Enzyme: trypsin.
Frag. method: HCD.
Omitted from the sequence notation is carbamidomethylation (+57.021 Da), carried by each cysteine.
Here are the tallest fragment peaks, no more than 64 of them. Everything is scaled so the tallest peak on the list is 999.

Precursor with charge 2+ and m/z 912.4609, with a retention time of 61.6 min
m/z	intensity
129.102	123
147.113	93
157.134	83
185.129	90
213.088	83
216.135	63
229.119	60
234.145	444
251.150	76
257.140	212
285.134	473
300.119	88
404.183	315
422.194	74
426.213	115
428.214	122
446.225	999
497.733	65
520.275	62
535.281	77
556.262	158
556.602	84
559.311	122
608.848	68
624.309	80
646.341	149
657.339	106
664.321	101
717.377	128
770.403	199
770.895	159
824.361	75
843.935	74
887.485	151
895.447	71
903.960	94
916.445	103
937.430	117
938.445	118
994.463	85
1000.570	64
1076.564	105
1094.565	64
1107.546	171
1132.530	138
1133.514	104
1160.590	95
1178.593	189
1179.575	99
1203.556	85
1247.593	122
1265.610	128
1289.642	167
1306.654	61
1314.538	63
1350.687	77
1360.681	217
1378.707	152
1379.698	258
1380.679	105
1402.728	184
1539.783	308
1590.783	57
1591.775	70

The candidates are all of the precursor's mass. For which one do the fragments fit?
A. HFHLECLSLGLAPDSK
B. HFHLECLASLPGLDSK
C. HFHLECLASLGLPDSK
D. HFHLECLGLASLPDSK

D fits best.

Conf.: 0.99
Explained peaks: 147.113 [y1]; 234.145 [y2]; 446.225 [y4]; 559.311 [y5]; 646.341 [y6]; 717.377 [y7]; 887.485 [y9]; 1000.570 [y10]; 1160.590 [y11]; 1289.642 [y12]; 1402.728 [y13]; 1539.783 [y14]; 770.403 [y14²⁺]; 843.935 [y15²⁺]; 285.134 [b2]; 422.194 [b3]; 535.281 [b4]; 664.321 [b5]; 824.361 [b6]; 937.430 [b7]; 994.463 [b8]; 497.733 [b8²⁺]; 1107.546 [b9]; 1178.593 [b10]; 1265.610 [b11]; 1378.707 [b12]; 1590.783 [b14]; 129.102 [y1-H2O]; 216.135 [y2-H2O]; 428.214 [y4-H2O]; 404.183 [b3-H2O]; 1247.593 [b11-H2O]; 624.309 [b11-H2O²⁺]; 1360.681 [b12-H2O]; 257.140 [a2]; 903.960 [p-NH3²⁺]; 157.134 [int LA-CO]; 185.129 [int LA]; 213.088 [int PD]; 251.150 [int HL]; 300.119 [int PDS]; 1591.775 [b14 M+1]